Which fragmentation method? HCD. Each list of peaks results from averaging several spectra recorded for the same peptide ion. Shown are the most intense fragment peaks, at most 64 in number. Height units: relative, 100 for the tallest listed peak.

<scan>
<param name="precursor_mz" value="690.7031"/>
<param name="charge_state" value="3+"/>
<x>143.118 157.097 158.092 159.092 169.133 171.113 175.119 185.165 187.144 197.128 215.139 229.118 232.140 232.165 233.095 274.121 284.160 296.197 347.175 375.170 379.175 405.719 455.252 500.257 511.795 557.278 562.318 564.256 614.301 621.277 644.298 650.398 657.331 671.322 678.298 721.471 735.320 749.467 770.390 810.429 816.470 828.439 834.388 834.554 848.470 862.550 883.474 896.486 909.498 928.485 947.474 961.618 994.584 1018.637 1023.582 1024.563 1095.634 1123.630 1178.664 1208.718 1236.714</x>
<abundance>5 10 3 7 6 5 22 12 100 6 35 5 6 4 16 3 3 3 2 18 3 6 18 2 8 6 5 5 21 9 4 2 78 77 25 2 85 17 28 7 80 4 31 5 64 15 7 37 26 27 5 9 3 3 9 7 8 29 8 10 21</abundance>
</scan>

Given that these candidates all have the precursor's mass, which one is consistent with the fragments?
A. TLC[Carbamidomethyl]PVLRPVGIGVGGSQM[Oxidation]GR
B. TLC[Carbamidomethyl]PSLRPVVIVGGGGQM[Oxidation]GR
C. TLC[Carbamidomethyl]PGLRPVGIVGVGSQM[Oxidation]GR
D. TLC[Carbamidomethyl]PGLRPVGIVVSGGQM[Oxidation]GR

B. Matched b and y ions by option: 7 for A, 18 for B, 8 for C and 10 for D.

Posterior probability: 99%
Assigned peaks: int(VG) at 157.097; y1-NH3 at 158.092; y1 at 175.119; a2 at 187.144; b2-H2O at 197.128; b2 at 215.139; y2 at 232.140; y5-NH3++ at 274.121; int(PVV) at 296.197; a3 at 347.175; b3 at 375.170; y3 at 379.175; b7-H2O++ at 405.719; y5-CH4SO at 500.257; y6-CH4SO at 557.278; b10++ at 562.318; y5 at 564.256; y7-CH4SO at 614.301; y6 at 621.277; int(PSLRPV) at 650.398; y8-CH4SO at 671.322; y7 at 678.298; y8 at 735.320; y9-CH4SO at 770.390; b7-H2O at 810.429; y17-CH4SO++ at 816.470; b7 at 828.439; y9 at 834.388; y17++ at 848.470; y10-CH4SO at 883.474; y18-CH4SO++ at 896.486; y18++ at 928.485; y10 at 947.474; b9 at 1024.563; a10 at 1095.634; b10 at 1123.630; y13-CH4SO at 1178.664; a11 at 1208.718; b11 at 1236.714